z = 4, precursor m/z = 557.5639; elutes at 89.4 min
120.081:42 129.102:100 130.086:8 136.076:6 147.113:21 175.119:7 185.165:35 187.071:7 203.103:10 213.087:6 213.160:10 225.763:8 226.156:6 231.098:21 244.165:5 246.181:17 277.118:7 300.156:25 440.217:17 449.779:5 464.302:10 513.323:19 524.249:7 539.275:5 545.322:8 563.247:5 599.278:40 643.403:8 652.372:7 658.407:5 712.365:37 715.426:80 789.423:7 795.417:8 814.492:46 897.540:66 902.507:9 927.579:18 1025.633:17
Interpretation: KPDNSGLTEFLKPLNDVIVK (90%)
Theoretical neutral mass: 2226.2260 Da
Explained intensity: 53%
Bonds covered: 8 of 19
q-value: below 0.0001
Measured neutral mass: 2226.226 Da
Order taken from the database: K1-P2, D3-G6, T8-E9, F10-L11, P13-I18
Assigned peaks:
  120.081 immonium F
  129.102 y1-H2O
  130.086 y1-NH3
  147.113 y1
  226.156 b2
  246.181 y2
  440.217 int. PLND
  513.323 y9++
  524.249 b5-H2O
  599.278 b6
  643.403 y11++
  712.365 b7
  897.540 y8
  1025.633 y9

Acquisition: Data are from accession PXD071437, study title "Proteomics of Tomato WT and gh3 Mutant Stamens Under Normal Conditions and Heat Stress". Species: Solanum lycopersicum. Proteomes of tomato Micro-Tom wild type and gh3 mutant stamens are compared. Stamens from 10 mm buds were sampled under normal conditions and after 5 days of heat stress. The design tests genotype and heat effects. The protein sample was treated with trypsin for digestion. Which instrument? Q Exactive.